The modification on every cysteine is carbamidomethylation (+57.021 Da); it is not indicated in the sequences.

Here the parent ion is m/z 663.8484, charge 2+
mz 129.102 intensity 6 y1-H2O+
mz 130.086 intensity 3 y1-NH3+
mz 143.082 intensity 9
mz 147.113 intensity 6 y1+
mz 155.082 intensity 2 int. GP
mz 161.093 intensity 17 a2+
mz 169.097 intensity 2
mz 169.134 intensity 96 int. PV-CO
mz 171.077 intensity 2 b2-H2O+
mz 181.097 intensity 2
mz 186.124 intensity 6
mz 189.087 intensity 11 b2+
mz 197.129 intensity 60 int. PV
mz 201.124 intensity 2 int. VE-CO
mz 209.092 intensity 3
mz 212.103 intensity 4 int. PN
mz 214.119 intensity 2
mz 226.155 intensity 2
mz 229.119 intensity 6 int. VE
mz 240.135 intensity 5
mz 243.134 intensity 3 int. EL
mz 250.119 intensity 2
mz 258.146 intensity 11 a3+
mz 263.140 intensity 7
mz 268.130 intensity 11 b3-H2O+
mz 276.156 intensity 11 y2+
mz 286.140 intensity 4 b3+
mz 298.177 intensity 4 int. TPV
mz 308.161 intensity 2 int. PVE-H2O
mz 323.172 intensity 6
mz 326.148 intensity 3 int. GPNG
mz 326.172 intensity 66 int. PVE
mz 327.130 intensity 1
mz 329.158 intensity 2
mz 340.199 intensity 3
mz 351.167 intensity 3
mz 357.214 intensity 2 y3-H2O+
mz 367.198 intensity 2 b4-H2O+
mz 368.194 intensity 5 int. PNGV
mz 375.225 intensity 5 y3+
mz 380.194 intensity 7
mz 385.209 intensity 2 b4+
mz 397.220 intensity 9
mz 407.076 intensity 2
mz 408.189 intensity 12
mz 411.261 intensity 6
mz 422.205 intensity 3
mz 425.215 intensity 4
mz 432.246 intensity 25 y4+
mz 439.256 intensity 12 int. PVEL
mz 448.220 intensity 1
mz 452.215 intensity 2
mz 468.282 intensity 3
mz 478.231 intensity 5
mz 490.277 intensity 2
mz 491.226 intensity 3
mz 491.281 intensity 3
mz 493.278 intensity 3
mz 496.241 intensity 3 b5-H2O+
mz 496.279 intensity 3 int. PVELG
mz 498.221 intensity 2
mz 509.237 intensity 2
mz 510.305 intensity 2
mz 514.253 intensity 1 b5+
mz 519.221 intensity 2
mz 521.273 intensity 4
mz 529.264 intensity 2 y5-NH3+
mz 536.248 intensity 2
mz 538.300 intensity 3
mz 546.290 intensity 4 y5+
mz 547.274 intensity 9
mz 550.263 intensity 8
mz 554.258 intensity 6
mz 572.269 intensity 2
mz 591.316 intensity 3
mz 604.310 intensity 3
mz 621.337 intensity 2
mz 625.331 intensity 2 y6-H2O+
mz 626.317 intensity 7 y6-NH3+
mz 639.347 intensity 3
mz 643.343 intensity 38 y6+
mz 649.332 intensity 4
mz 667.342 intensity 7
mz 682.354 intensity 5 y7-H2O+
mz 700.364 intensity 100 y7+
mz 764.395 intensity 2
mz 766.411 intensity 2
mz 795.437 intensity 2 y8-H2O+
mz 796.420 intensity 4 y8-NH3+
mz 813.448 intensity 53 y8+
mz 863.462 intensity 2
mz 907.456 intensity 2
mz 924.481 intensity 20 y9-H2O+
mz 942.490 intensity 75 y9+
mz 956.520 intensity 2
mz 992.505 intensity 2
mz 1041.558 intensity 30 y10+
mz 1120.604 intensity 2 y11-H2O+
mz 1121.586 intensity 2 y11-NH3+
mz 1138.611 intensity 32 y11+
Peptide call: STPVELGPNGVEK
Reliability: very strong
Mods: none
Formula: C57H95N15O21
Theoretical neutral mass: 1325.6827 Da
Precursor mass error: -0.3 ppm
Explained intensity: 80%
Protein: Malate dehydrogenase, mitochondrial (mdh-2, O02640)
Organism: Caenorhabditis elegans

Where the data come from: Source organism: Caenorhabditis elegans. Sample conditions: strain: syp-4::ha(ie29); gfp::cosa-1(meIs8); genotype: HA-tagged SYP-4, GFP-tagged COSA-1; material: meiotic nuclei from germline; time: young adult (48 hours after L1); medium: peptone-enriched nematode growth medium with E. coli OP50; treatment: bait: anti-HA antibody (SYP-4::HA); extract: anti-HA immunoprecipitation, in-gel digestion. The proteins were cleaved with chymotrypsin.